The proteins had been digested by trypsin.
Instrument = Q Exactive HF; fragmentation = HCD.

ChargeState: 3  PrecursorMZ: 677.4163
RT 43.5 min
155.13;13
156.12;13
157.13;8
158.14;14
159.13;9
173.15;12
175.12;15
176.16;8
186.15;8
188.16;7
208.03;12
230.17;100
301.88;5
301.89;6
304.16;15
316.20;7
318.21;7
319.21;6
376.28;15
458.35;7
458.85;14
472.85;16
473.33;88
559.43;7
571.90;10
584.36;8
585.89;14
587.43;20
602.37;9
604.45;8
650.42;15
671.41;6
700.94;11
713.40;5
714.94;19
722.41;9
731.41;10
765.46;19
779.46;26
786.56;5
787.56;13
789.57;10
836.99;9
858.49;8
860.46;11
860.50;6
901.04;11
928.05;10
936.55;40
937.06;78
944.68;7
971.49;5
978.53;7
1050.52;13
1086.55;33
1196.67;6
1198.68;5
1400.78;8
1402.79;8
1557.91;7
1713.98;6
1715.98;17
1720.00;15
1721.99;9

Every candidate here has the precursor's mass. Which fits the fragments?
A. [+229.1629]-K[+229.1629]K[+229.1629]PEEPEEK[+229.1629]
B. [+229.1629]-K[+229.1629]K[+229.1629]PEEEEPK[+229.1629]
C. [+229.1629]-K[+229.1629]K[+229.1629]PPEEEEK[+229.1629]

[+229.1629]-K[+229.1629]K[+229.1629]PEEEEPK[+229.1629], choice B.

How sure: near certain
Fragment annotation: [(230.17, "cleaved tag"), (473.33, "y2"), (1086.55, "y7"), (779.46, "b7 2+"), (587.43, "b1"), (714.94, "b6 2+"), (472.85, "b2 2+"), (650.42, "b5 2+"), (376.28, "y1"), (585.89, "b4 2+"), (860.46, "y5"), (731.41, "y4"), (602.37, "y3"), (722.41, "y8 2+"), (584.36, "y3-H2O"), (559.43, "a1"), (1557.91, "b7"), (944.68, "b2"), (671.41, "precursor-H2O 3+"), (713.40, "y4-H2O"), (971.49, "y6-H2O")]